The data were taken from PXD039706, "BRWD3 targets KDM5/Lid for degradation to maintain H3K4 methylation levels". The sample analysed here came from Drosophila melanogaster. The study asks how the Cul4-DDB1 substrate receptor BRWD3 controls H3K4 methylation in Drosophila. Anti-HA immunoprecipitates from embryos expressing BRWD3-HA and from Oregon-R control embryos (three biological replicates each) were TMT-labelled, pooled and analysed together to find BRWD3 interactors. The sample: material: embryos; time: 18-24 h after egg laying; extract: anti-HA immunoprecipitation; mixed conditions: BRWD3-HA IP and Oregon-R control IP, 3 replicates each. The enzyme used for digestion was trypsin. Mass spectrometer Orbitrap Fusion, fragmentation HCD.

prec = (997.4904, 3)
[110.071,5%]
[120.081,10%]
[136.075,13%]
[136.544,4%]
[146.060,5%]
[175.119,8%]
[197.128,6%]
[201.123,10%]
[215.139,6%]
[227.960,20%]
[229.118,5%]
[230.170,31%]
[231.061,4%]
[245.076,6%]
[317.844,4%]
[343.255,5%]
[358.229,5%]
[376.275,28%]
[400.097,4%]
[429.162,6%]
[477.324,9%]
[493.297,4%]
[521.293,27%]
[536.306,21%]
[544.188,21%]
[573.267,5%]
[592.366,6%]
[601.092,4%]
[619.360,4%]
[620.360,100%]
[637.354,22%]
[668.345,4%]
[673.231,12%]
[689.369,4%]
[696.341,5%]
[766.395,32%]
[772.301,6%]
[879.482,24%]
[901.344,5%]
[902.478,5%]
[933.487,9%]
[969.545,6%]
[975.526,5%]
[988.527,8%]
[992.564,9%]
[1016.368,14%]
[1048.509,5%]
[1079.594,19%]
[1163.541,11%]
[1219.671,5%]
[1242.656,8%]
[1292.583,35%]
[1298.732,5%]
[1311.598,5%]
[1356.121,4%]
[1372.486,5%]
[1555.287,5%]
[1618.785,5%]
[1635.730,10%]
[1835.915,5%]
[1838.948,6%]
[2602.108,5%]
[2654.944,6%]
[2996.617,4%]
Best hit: (tmt)-QYVPTDDDEVEDLYSLLETC(cam)K(tmt) [99%]
Mods: a TMT 6/10/11-plex tag on the N-terminus, carbamidomethylation on C20 and a TMT 6/10/11-plex tag on K21
Mass error: -0.9 ppm
Bond coverage: 16 of 20
From protein: Diphthine--ammonia ligase (Dph6, Q8MRI4)
Location: 80-100
Species: Drosophila melanogaster
Residues whose order the peaks leave open: P4-D6, V10-D12
Identified fragments:
136.075  immonium Y
197.128  int VP
201.123  int SL
229.118  int EV
230.170  cleaved tag
231.061  int DD
245.076  int DE
358.229  b1
376.275  y1
429.162  int PTDD
493.297  a2
521.293  b2
536.306  y2
544.188  int PTDDD
592.366  a3
620.360  b3
637.354  y3
673.231  int PTDDDE
766.395  y4
879.482  y5
933.487  b6
992.564  y6
1048.509  b7
1079.594  y7
1163.541  b8
1242.656  y8
1292.583  b9
1635.730  b12